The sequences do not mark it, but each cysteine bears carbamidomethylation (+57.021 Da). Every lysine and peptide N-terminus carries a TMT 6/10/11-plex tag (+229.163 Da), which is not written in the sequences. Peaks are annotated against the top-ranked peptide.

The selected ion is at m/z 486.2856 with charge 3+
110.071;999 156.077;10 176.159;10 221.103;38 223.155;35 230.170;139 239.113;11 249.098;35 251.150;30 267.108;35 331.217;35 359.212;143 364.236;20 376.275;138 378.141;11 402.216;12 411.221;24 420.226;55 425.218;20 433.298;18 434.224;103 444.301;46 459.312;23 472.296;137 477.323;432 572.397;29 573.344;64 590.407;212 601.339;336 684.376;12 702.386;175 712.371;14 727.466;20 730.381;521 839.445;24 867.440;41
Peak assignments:
ion	m/z
imm. H	110.071
internal HL-CO	223.155
tag ion	230.170
internal EH-CO	239.113
internal EH-H2O	249.098
internal HL	251.150
internal EH	267.108
a1	331.217
b1	359.212
y4 2+	364.236
y1	376.275
b5-H2O 2+	425.218
b5 2+	434.224
a2	444.301
y2-H2O	459.312
b2	472.296
y2	477.323
y3-H2O	572.397
a3	573.344
y3	590.407
b3	601.339
a4	702.386
b4-H2O	712.371
y4	727.466
b4	730.381
a5	839.445
b5	867.440
Rank 1: EIEEHLTK, confident, 99%
Modified residues: only the fixed ones
Formula: C59[13C]8H111N13[15N]2O20
Error: +0.7 ppm
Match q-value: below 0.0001
Source protein: Proteasome subunit alpha type-6 (Prosalpha1, Q9XZJ4)
Protein positions: 232-239
Measured neutral mass: 1455.835 Da
Residues the ladder does not order: none

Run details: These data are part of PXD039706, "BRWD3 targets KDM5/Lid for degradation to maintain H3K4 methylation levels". The sample was taken from Drosophila melanogaster. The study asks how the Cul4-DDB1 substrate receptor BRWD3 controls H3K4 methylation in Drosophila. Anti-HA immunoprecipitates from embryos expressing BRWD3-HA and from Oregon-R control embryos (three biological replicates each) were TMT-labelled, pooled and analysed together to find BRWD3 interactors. The sample: material: embryos; time: 18-24 h after egg laying; extract: anti-HA immunoprecipitation; mixed conditions: BRWD3-HA IP and Oregon-R control IP, 3 replicates each. Cleavage enzyme: trypsin. Acquisition details: instrument Orbitrap Fusion, fragmentation HCD.